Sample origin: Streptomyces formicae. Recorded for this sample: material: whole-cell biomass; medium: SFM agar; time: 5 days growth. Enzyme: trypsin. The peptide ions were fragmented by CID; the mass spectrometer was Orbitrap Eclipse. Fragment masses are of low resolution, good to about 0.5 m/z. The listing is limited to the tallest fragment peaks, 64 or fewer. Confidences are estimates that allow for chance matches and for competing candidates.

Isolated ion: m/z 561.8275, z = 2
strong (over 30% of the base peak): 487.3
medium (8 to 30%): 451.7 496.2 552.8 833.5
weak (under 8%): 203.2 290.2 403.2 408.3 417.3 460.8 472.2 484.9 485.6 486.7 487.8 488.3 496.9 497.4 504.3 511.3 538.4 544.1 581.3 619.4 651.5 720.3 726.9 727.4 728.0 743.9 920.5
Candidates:
1. [TMTpro]-AGWTISAL [highly likely, 85%]
2. none of these [less likely, 15%]
Mods: a TMTpro tag on the N-terminus | Elemental formula: C46[13C]7H84N10[15N]2O14 | Explained intensity: 16% | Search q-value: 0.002 | Source protein: Nucleoside diphosphate kinase (ndk, A0A291Q8J3) | Residues: 30-37 | Protein's organism: Streptomyces formicae | Measured neutral mass: 1121.640 Da | Cleavage: one end was not made by the enzyme | Stretches of unproven order: A1-W3, T4-I5, A7-L8
Annotation:
203.2,y2
290.2,y3
504.3,y5
552.8,p-18^2+
619.4,b3
833.5,b5
920.5,b6